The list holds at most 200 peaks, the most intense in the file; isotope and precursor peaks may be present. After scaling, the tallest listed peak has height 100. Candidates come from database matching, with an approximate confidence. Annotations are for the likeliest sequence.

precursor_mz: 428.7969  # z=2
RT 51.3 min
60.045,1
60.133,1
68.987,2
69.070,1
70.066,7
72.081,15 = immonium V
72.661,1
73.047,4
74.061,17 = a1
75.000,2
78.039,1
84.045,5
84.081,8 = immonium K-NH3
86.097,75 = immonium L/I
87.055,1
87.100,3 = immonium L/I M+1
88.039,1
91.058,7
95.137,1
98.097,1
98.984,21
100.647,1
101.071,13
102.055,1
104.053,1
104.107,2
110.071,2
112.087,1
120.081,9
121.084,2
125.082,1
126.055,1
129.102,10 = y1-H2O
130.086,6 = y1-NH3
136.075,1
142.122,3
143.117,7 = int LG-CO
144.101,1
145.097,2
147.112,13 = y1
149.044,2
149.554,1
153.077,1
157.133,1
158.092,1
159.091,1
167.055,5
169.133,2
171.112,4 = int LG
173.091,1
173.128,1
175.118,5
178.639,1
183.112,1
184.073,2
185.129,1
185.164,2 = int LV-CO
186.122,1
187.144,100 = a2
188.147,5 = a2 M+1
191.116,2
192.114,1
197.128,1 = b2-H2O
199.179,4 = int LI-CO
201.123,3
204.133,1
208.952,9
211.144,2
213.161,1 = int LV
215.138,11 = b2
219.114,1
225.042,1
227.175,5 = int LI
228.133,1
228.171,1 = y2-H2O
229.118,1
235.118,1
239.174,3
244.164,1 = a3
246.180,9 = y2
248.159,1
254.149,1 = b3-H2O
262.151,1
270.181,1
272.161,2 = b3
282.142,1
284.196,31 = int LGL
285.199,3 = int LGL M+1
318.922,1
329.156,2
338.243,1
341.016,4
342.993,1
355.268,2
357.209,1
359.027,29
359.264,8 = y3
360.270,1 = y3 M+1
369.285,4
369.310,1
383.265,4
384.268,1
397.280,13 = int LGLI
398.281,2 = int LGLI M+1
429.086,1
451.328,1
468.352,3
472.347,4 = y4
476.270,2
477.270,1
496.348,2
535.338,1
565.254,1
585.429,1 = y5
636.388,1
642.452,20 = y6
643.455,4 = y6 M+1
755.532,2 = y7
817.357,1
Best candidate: TLGLILVK
Match confidence: secure, 99%
Molecular formula: C41H77N9O10 | Theoretical neutral mass: 855.5793 Da | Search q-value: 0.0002 | Organism: Phaeodactylum tricornutum | Precursor neutral mass: 855.579 Da

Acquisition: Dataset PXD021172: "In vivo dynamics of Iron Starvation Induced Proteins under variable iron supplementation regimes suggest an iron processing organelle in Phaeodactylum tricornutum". Sample: Phaeodactylum tricornutum. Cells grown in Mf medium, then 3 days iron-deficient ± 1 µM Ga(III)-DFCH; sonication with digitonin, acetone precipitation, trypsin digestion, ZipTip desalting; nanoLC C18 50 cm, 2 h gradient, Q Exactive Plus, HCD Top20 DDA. The enzyme used for digestion was trypsin. Instrument for these spectra: Q Exactive Plus.